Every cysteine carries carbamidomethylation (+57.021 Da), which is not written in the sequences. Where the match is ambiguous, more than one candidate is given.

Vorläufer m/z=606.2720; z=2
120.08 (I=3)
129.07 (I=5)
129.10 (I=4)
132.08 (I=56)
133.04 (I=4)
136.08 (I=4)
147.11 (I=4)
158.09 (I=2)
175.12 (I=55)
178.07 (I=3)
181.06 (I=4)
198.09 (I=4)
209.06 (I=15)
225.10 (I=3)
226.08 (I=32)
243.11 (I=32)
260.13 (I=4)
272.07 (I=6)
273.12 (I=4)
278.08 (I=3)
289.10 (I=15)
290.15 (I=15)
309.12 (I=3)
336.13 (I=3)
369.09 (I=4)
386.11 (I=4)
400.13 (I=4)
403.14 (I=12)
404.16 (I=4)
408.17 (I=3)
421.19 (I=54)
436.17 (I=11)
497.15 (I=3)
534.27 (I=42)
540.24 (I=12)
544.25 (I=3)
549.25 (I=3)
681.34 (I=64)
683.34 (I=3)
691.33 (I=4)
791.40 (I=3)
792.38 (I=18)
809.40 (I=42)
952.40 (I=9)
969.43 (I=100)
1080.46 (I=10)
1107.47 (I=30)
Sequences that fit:
1. NQCQFIMDR [99%]
Elemental formula: C49H78N16O16S2 | Intensity explained: 76% | Backbone bonds with an ion: 8 of 8 | Order not fixed by the main ion series: none
Fragment matches: y1+ = 175.12, y2+ = 290.15, y3+ = 421.19, y4+ = 534.27, y5+ = 681.34, y6+ = 809.40, y7+ = 969.43, y8++ = 549.25, b2+ = 243.11, b3+ = 403.14, y1-NH3+ = 158.09, y2-NH3+ = 273.12, y3-NH3+ = 404.16, y6-NH3+ = 792.38, y7-NH3+ = 952.40, y8-NH3+ = 1080.46, y8-H2O++ = 540.24, b2-H2O+ = 225.10, b2-NH3+ = 226.08, b3-NH3+ = 386.11, int. QC = 289.10, int. CQF = 436.17, F immonium = 120.08, C(cam) immonium = 133.04

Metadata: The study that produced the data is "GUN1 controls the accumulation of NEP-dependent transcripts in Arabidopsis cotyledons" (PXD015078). The sample was sourced from Arabidopsis thaliana. Sample details: strain: Col-0; genotype: wild type; material: seedlings (cotyledons); treatment: none (no lincomycin); time: 6 days after sowing; extract: soluble protein fraction. Peptides were generated by digestion with trypsin. The experiment used Q Exactive as its mass spectrometer.